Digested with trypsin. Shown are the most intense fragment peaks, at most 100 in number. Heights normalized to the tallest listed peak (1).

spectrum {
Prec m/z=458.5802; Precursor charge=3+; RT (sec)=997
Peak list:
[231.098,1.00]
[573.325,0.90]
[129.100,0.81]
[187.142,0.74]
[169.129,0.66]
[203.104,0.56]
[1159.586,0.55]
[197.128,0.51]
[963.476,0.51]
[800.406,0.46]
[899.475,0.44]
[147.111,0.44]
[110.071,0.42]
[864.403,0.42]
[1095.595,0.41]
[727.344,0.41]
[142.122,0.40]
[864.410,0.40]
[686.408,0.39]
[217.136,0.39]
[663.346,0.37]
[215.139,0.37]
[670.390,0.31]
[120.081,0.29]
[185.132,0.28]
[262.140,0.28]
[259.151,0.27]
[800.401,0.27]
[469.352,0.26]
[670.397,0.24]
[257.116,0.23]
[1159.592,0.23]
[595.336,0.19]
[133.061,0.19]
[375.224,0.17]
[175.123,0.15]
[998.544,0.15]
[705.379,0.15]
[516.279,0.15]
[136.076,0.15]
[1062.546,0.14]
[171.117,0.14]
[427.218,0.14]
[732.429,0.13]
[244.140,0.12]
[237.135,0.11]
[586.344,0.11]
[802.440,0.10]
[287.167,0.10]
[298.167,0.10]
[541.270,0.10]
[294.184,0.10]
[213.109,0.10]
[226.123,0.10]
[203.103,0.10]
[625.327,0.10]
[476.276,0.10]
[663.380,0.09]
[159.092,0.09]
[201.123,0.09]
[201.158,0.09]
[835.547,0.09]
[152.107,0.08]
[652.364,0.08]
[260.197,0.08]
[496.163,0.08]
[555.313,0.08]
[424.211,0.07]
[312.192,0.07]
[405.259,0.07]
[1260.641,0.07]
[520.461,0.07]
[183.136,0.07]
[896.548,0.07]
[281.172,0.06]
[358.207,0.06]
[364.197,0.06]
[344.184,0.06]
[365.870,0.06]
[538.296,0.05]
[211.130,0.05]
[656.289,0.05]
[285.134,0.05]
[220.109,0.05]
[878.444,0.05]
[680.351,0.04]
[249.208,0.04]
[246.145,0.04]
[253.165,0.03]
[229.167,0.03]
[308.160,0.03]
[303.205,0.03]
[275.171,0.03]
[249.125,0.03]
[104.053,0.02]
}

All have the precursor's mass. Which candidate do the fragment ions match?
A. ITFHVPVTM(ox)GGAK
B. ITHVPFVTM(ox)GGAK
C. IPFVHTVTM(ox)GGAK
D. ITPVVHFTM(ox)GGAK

The answer is D, ITPVVHFTM(ox)GGAK. Ion matches (b and y): 5 for A, 5 for B, 4 for C and 10 for D.

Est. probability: 99%
Explained peaks: 147.11 = y1 | 275.17 = y3 | 727.34 = y7 | 864.40 = y8 | 963.48 = y9 | 1062.55 = y10 | 1159.59 = y11 | 1260.64 = y12 | 215.14 = b2 | 312.19 = b3 | 129.10 = y1-H2O | 201.12 = y2-NH3 | 516.28 = y6-CH4SO | 663.35 = y7-CH4SO | 800.41 = y8-CH4SO | 899.48 = y9-CH4SO | 998.54 = y10-CH4SO | 1095.60 = y11-CH4SO | 197.13 = b2-H2O | 294.18 = b3-H2O | 187.14 = a2 | 104.05 = imm M | 110.07 = imm H | 120.08 = imm F